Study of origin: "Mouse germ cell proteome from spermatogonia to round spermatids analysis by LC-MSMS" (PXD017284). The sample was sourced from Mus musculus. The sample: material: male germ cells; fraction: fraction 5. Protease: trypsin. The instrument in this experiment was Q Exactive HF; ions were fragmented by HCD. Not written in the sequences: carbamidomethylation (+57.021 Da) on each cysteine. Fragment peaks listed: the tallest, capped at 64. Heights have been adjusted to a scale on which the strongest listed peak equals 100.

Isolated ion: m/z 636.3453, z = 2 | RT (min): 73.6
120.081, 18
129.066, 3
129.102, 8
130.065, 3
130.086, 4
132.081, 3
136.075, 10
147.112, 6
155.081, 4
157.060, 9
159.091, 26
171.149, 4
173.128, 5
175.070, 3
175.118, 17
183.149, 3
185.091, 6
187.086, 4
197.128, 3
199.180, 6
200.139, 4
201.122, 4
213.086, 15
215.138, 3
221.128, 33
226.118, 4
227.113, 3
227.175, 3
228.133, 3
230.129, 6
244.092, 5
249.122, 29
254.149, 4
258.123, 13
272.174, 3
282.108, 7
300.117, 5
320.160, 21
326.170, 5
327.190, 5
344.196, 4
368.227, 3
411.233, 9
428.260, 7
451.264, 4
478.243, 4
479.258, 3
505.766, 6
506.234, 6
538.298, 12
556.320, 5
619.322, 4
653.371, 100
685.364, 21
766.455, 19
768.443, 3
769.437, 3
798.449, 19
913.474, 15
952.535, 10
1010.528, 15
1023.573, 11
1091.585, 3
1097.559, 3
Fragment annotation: 175.118 is y1 +R, 428.260 is y4 +PGV, 556.320 is y6 +GA, 653.371 is y7 +P, 327.190 is y7++, 766.455 is y8 +L, 952.535 is y9 +W, 1023.573 is y10 +A, 249.122 is b2 +TF, 320.160 is b3 +A, 506.234 is b4 +W, 619.322 is b5 +L, 411.233 is y4-NH3, 221.128 is a2, 478.243 is a4, 129.066 is internal GA, 155.081 is internal PG, 226.118 is internal PGA, 230.129 is internal AW-CO, 254.149 is internal PGV, 258.123 is internal AW, 479.258 is internal PGAPGV, 120.081 is Imm-F, 159.091 is Imm-W
Proposed sequence: TFAWLPGAPGVR (99%)
PTMs: none
Elemental formula: C61H90N16O14
Calculated mass: 1270.6822 Da
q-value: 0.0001